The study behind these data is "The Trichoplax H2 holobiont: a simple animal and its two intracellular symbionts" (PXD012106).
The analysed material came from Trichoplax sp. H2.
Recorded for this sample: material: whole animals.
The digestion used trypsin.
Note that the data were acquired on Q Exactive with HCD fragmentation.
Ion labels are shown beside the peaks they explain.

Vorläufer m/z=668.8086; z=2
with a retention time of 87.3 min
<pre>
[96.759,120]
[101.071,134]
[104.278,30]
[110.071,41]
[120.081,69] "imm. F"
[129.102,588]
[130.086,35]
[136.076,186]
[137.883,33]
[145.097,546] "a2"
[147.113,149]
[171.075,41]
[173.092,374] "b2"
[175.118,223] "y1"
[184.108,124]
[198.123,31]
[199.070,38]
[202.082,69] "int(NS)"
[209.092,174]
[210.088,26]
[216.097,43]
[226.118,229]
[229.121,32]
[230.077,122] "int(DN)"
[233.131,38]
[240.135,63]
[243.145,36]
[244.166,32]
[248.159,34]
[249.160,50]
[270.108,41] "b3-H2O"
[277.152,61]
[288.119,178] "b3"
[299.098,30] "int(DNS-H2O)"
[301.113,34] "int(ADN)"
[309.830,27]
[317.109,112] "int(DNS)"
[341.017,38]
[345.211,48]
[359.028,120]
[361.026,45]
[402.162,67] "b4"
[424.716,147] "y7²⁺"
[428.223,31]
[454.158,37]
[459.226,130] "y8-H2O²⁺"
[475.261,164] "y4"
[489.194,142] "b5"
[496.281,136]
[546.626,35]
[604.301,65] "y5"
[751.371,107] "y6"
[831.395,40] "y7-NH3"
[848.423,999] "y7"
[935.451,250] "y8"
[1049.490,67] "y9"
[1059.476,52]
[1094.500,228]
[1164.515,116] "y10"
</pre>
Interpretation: TADNSPFESNVR
Posterior probability: 99%
Elemental formula: C55H85N17O22
Precursor error: -2.1 ppm
Explained intensity: 56%
Cleavages seen: 8 of 11
From protein: Perlecan-like perl 1 protein (perl 1, A0A0F6QN00)
Measured neutral mass: 1335.603 Da